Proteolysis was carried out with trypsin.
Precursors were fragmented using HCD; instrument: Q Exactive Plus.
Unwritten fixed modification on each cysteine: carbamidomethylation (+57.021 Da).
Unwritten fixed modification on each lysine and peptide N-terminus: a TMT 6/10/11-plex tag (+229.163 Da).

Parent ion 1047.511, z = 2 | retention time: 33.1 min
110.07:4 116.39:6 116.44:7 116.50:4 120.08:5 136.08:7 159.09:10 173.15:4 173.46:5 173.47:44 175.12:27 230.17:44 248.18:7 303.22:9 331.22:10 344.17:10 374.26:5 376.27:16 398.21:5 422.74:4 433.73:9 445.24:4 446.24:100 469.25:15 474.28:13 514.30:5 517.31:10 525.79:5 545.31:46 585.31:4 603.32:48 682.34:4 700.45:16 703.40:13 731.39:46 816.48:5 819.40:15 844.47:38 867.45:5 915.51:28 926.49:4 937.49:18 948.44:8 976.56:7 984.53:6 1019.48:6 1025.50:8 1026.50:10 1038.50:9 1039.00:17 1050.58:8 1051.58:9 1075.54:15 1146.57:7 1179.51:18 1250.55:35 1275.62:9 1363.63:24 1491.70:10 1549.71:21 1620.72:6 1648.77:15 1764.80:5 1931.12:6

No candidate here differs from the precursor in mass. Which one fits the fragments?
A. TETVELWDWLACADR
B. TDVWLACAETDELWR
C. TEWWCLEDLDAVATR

Candidate B: TDVWLACAETDELWR.

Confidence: firm, 99%
Matched peaks:
m/z 175.12: y1 +R
m/z 474.28: y3 +LW
m/z 603.32: y4 +E
m/z 819.40: y6 +TD
m/z 948.44: y7 +E
m/z 1019.48: y8 +A
m/z 1179.51: y9 +C
m/z 1250.55: y10 +A
m/z 1363.63: y11 +L
m/z 1549.71: y12 +W
m/z 1648.77: y13 +V
m/z 331.22: b1 +T
m/z 446.24: b2 +D
m/z 545.31: b3 +V
m/z 731.39: b4 +W
m/z 844.47: b5 +L
m/z 915.51: b6 +A
m/z 1075.54: b7 +C
m/z 1146.57: b8 +A
m/z 1275.62: b9 +E
m/z 1491.70: b11 +TD
m/z 1620.72: b12 +E
m/z 344.17: y2-NH3
m/z 585.31: y4-H2O
m/z 303.22: a1
m/z 517.31: a3
m/z 703.40: a4
m/z 816.48: a5
m/z 1038.50: p-H2O++
m/z 1039.00: p-NH3++
m/z 159.09: imm W
m/z 230.17: cleaved tag